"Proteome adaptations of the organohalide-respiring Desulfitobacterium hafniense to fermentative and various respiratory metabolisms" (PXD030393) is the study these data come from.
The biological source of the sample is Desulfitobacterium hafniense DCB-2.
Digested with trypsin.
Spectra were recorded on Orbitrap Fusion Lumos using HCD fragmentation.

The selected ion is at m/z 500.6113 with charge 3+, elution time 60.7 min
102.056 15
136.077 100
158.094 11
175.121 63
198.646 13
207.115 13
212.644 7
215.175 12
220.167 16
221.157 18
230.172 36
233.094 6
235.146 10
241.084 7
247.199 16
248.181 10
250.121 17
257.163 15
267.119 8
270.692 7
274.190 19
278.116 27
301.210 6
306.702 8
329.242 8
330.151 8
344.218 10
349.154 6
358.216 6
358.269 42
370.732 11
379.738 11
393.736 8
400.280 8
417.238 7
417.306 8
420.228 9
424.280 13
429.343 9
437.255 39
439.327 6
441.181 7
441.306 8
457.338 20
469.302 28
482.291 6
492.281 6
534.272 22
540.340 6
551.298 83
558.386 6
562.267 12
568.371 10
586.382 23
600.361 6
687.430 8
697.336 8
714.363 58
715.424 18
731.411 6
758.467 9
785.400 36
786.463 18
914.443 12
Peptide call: [+229.1629]-KVEEAYNYVR (strong) or K[+229.1629]VEEAYNYVR (very weak)
These differ only in where the modification sits.
Mods: a TMT 6/10/11-plex tag on the N-terminus; Elemental formula: C65[13C]4H107N16[15N]O20; Calculated mass: 1498.7983 Da; Bond coverage: 9 of 9; Protein match: Small ribosomal subunit protein uS2 (rpsB, B8FRG5); Neutral mass: 1498.812 Da; Order taken from the database: none
Assignments, taking the likeliest candidate:
102.056 15 immonium E
136.077 100 immonium Y
158.094 11 y(1)-NH3
175.121 63 y(1)
198.646 13 ?
207.115 13 ?
212.644 7 ?
215.175 12 ?
220.167 16 b(2)-H2O++
221.157 18 ?
230.172 36 intact tag
233.094 6 ?
235.146 10 ?
241.084 7 ?
247.199 16 ?
248.181 10 ?
250.121 17 int(YN-CO)
257.163 15 y(2)-NH3
267.119 8 ?
270.692 7 ?
274.190 19 y(2)
278.116 27 int(YN)
301.210 6 ?
306.702 8 ?
329.242 8 ?
330.151 8 ?
344.218 10 ?
349.154 6 int(AYN)
358.216 6 b(4)++
358.269 42 b(1)
370.732 11 ?
379.738 11 ?
393.736 8 b(5)++
400.280 8 ?
417.238 7 ?
417.306 8 ?
420.228 9 y(3)-NH3
424.280 13 ?
429.343 9 a(2)
437.255 39 y(3)
439.327 6 b(2)-H2O
441.181 7 int(YNY)
441.306 8 ?
457.338 20 b(2)
469.302 28 ?
482.291 6 ?
492.281 6 ?
534.272 22 y(4)-NH3
540.340 6 ?
551.298 83 y(4)
558.386 6 a(3)
562.267 12 ?
568.371 10 b(3)-H2O
586.382 23 b(3)
600.361 6 ?
687.430 8 a(4)
697.336 8 y(5)-NH3
714.363 58 y(5)
715.424 18 b(4)
731.411 6 ?
758.467 9 a(5)
785.400 36 y(6)
786.463 18 b(5)
914.443 12 y(7)